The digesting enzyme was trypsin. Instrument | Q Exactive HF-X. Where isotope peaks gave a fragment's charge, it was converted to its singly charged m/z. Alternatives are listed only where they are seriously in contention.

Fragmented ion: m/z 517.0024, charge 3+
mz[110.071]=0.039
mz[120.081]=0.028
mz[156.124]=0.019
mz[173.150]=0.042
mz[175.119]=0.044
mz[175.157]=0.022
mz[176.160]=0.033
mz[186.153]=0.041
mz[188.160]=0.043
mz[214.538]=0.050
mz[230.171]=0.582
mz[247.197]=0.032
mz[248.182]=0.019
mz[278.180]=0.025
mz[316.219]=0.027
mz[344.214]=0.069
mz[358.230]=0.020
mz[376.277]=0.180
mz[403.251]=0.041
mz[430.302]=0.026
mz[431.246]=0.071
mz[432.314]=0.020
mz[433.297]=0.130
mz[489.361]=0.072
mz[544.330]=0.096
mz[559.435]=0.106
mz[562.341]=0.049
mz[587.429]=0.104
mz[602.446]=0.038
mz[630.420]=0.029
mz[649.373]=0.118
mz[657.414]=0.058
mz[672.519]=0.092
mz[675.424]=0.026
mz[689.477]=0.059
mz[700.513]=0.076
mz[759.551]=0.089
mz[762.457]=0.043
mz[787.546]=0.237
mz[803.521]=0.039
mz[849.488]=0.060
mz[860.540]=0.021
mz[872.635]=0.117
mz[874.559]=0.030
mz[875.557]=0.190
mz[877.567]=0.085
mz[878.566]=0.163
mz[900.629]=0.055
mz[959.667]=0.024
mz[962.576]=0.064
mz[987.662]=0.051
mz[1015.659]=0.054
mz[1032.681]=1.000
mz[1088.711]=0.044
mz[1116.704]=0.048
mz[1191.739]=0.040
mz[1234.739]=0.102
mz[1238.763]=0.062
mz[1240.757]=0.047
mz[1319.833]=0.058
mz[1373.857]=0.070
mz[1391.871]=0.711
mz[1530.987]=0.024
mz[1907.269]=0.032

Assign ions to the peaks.
376.277 is y1 | 433.297 is y2 | 562.341 is y3 | 649.373 is y4 | 762.457 is y5 | 849.488 is y6 | 962.576 is y7 | 587.429 is b1 | 700.513 is b2 | 787.546 is b3 | 900.629 is b4 | 987.662 is b5 | 1116.704 is b6 | 544.330 is y3-H2O | 559.435 is a1 | 672.519 is a2 | 759.551 is a3 | 872.635 is a4 | 959.667 is a5 | 1088.711 is a6 | 230.171 is whole tag

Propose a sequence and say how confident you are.
1) (+229.16)-K(+229.16)LSLSEGK(+229.16) [0.99]

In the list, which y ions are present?
y1, y2, y3, y4, y5, y6 and y7.

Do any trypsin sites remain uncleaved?
missed=1; after K1.

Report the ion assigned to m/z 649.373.
m/z 649.373 corresponds to y4, i.e. the last 4 residues (SEGK), charge 1+.